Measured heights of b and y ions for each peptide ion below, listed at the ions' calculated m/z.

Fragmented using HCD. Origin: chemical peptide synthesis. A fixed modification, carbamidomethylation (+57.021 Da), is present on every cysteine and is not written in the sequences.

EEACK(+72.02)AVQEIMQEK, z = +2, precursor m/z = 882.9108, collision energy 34
1. 147.1128	442 y1
2. 259.0925	398 b2
3. 276.1554	220 y2
4. 330.1296	178 b3
5. 404.2140	291 y3
6. 535.2545	717 y4
7. 648.3385	374 y5
8. 777.3811	324 y6
9. 905.4397	531 y7
10. 1004.5081	705 y8
11. 1075.5452	999 y9
12. 1275.6613	349 y10

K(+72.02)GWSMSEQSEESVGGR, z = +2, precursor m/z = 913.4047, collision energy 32
1. 175.1190	440 y1
2. 232.1404	128 y2
3. 258.1448	858 b2
4. 289.1619	702 y3
5. 388.2303	192 y4
6. 444.2242	951 b3
7. 475.2623	271 y5
8. 531.2562	271 b4
9. 539.2440	113 y10²⁺
10. 604.3049	291 y6
11. 733.3475	195 y7
12. 813.3467	117 y15²⁺
13. 820.3795	522 y8
14. 826.3489	48 b15²⁺
15. 948.4381	400 y9
16. 1006.4299	51 b8
17. 1077.4807	344 y10
18. 1164.5127	999 y11
19. 1295.5532	360 y12
20. 1382.5852	389 y13
21. 1568.6646	118 y14
22. 1625.6860	55 y15

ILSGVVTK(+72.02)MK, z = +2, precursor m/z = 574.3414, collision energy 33
1. 147.1128	106 y1
2. 227.1754	236 b2
3. 278.1533	47 y2
4. 314.2074	37 b3
5. 371.2289	59 b4
6. 478.2694	124 y3
7. 579.3171	232 y4
8. 678.3855	268 y5
9. 777.4539	49 y6
10. 834.4753	177 y7
11. 921.5074	999 y8
12. 1034.5914	134 y9

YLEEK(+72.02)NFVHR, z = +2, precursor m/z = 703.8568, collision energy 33
1. 175.1190	433 y1
2. 277.1547	299 b2
3. 312.1779	338 y2
4. 406.1973	85 b3
5. 411.2463	178 y3
6. 436.7405	44 y6²⁺
7. 501.2618	38 y7²⁺
8. 535.2399	19 b4
9. 548.2715	35 b8²⁺
10. 558.3147	180 y4
11. 565.7831	81 y8²⁺
12. 622.3251	105 y9²⁺
13. 672.3576	350 y5
14. 849.3989	14 b6
15. 872.4737	340 y6
16. 1001.5163	465 y7
17. 1095.5356	36 b8
18. 1130.5588	999 y8
19. 1243.6429	98 y9

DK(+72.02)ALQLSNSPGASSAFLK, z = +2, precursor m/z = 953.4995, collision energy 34
1. 147.1128	176 y1
2. 260.1969	119 y2
3. 316.1503	618 b2
4. 387.1874	999 b3
5. 407.2653	92 y3
6. 478.3024	81 y4
7. 500.2715	250 b4
8. 628.3301	120 b5
9. 652.3665	104 y6
10. 723.4036	114 y7
11. 877.4778	553 y9
12. 964.5098	255 y10
13. 1078.5527	123 y11
14. 1165.5848	456 y12
15. 1278.6688	340 y13
16. 1406.7274	140 y14
17. 1519.8115	88 y15

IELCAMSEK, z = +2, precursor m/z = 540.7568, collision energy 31
1. 147.1128	360 y1
2. 243.1339	999 b2
3. 276.1554	37 y2
4. 356.2180	97 b3
5. 363.1515	51 y6²⁺
6. 363.1874	319 y3
7. 419.6935	4 y7²⁺
8. 494.2279	229 y4
9. 516.2487	8 b4
10. 565.2650	446 y5
11. 725.2957	585 y6
12. 838.3798	992 y7
13. 967.4223	355 y8

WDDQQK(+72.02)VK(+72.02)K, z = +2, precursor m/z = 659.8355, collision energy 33
1. 147.1128	462 y1
2. 302.1135	195 b2
3. 347.2289	999 y2
4. 417.1405	163 b3
5. 446.2973	504 y3
6. 545.1990	76 b4
7. 646.4134	522 y4
8. 673.2576	89 b5
9. 774.4720	253 y5
10. 873.3737	42 b6
11. 902.5306	210 y6
12. 972.4421	29 b7
13. 1017.5575	672 y7
14. 1132.5845	890 y8

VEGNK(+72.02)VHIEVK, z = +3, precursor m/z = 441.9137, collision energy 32
1. 147.1128	978 y1
2. 229.1183	999 b2
3. 246.1812	679 y2
4. 300.6530	21 b5²⁺
5. 362.7213	31 y6²⁺
6. 375.2238	229 y3
7. 400.1827	9 b4
8. 462.7793	52 y7²⁺
9. 488.3079	155 y4
10. 519.8007	182 y8²⁺
11. 548.3115	876 y9²⁺
12. 612.8328	280 y10²⁺
13. 625.3668	689 y5
14. 724.4352	228 y6
15. 924.5513	222 y7
16. 949.5101	51 b8
17. 1078.5527	93 b9

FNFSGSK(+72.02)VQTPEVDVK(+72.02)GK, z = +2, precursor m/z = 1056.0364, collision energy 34
1. 147.1128	140 y1
2. 204.1343	209 y2
3. 262.1186	557 b2
4. 404.2504	711 y3
5. 503.3188	322 y4
6. 618.3457	344 y5
7. 717.4141	187 y6
8. 943.5095	999 y8
9. 1044.5571	386 y9
10. 1172.6157	196 y10
11. 1271.6842	273 y11
12. 1615.8538	86 y14

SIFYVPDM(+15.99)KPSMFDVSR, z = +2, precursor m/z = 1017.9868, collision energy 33
1. 175.1190	121 y1
2. 201.1234	392 b2
3. 262.1510	27 y2
4. 348.1918	999 b3
5. 361.2194	202 y3
6. 476.2463	34 y4
7. 511.2551	228 b4
8. 607.2888	52 y10²⁺
9. 623.3148	30 y5
10. 664.8023	28 y11²⁺
11. 713.3287	204 y12²⁺
12. 754.3552	30 y6
13. 762.8629	32 y13²⁺
14. 822.4033	22 b7
15. 841.3873	31 y7
16. 938.4400	599 y8
17. 1066.5350	115 y9
18. 1213.5704	107 y10
19. 1328.5973	48 y11
20. 1425.6501	560 y12
21. 1524.7185	73 y13
22. 1687.7819	25 y14

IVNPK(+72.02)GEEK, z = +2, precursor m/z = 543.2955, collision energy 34
1. 147.1128	40 y1
2. 213.1598	400 b2
3. 276.1554	63 y2
4. 327.2027	109 b3
5. 331.6714	6 y5²⁺
6. 380.1978	225 y6²⁺
7. 405.1980	15 y3
8. 437.2193	67 y7²⁺
9. 462.2195	267 y4
10. 662.3356	136 y5
11. 759.3883	999 y6
12. 873.4312	912 y7
13. 972.4996	199 y8

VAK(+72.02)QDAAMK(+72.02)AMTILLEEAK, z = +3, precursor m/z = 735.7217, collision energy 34
1. 147.1128	359 y1
2. 171.1128	205 b2
3. 218.1499	341 y2
4. 347.1925	296 y3
5. 371.2289	400 b3
6. 444.2182	155 b8²⁺
7. 476.2351	619 y4
8. 524.2914	186 y9²⁺
9. 544.2762	279 b9²⁺
10. 579.7948	189 b10²⁺
11. 589.3192	710 y5
12. 614.3144	213 b5
13. 685.3515	297 b6
14. 702.4033	883 y6
15. 756.3887	618 b7
16. 815.4873	688 y7
17. 887.4291	665 b8
18. 916.5350	999 y8
19. 1047.5754	813 y9
20. 1087.5452	299 b9
21. 1118.6125	901 y10
22. 1158.5823	143 b10
23. 1318.7286	297 y11

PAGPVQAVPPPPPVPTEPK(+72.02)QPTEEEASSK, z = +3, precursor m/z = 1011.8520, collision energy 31
1. 147.1128	37 y1
2. 169.0972	4 b2
3. 226.1186	10 b3
4. 234.1448	31 y2
5. 321.1768	90 y3
6. 323.1714	13 b4
7. 422.2398	81 b5
8. 521.2566	39 y5
9. 550.2984	65 b6
10. 621.3355	299 b7
11. 650.2991	65 y6
12. 653.3121	32 y11²⁺
13. 701.8384	559 y12²⁺
14. 720.4039	999 b8
15. 779.3417	24 y7
16. 817.4567	80 b9
17. 865.4100	545 y15²⁺
18. 880.3894	8 y8
19. 914.5094	50 b10
20. 977.4422	508 y9
21. 1011.9969	421 y18²⁺
22. 1060.5233	191 y19²⁺
23. 1105.5007	63 y10
24. 1109.0497	28 y20²⁺
25. 1157.5760	385 y21²⁺
26. 1192.6284	3 b23²⁺
27. 1205.6677	2 b13
28. 1304.7361	285 b14
29. 1305.6168	23 y11
30. 1402.6697	432 y12
31. 1502.8365	8 b16
32. 1531.7123	37 y13
33. 1631.8792	27 b17
34. 1632.7599	34 y14
35. 1729.8126	170 y15
36. 1925.9338	27 y17

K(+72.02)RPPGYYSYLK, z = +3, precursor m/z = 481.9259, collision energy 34
1. 147.1128	702 y1
2. 179.1159	46 b2²⁺
3. 260.1969	393 y2
4. 276.1686	55 b4²⁺
5. 304.6794	135 b5²⁺
6. 357.2245	451 b2
7. 386.2110	55 b6²⁺
8. 423.2602	154 y3
9. 454.2773	225 b3
10. 510.2922	578 y4
11. 511.2587	64 b8²⁺
12. 608.3514	999 b5
13. 622.3271	72 y10²⁺
14. 673.3555	494 y5
15. 771.4148	581 b6
16. 836.4189	106 y6
17. 893.4404	189 y7
18. 1021.5101	65 b8